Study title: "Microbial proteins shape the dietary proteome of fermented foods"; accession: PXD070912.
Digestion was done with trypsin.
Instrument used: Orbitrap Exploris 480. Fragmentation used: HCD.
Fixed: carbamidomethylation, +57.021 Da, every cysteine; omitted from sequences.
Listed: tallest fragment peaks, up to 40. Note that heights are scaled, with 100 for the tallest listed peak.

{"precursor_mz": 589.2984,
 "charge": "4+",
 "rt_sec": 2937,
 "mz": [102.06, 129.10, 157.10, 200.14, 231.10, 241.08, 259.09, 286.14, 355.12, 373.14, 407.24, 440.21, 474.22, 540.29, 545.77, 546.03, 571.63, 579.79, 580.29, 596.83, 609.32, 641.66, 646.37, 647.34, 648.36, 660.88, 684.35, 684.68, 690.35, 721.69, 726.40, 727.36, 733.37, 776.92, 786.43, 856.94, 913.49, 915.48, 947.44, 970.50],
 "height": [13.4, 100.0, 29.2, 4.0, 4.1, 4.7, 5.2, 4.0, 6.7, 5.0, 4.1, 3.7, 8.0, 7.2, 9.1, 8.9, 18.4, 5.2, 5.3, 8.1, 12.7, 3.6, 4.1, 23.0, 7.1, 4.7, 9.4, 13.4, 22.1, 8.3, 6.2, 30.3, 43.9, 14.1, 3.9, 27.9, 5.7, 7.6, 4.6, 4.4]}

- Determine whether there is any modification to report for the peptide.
  None.

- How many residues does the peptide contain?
  A total of 20 residues.

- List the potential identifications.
  GVEENICTMKLHENIARPSR
Confidence: confident
Other possibilities: -

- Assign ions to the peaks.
  y7²⁺ 407.24; y9²⁺ 540.29; y10²⁺ 596.83; y11²⁺ 660.88; y12²⁺ 726.40; y13²⁺ 776.92; y14²⁺ 856.94; y14³⁺ 571.63; y15²⁺ 913.49; y15³⁺ 609.32; y16²⁺ 970.50; y16³⁺ 647.34; y17³⁺ 690.35; y18³⁺ 733.37; b2 157.10; b3 286.14; b19³⁺ 727.36; a2 129.10; EE-H2O internal 241.08; EE internal 259.09; EEN-H2O internal 355.12; EEN internal 373.14; E immonium 102.06

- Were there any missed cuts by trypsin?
  Cleavage did not occur after K10; the total is 1.

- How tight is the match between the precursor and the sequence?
  The error is +0.6 ppm relative to the theoretical m/z of 589.2980.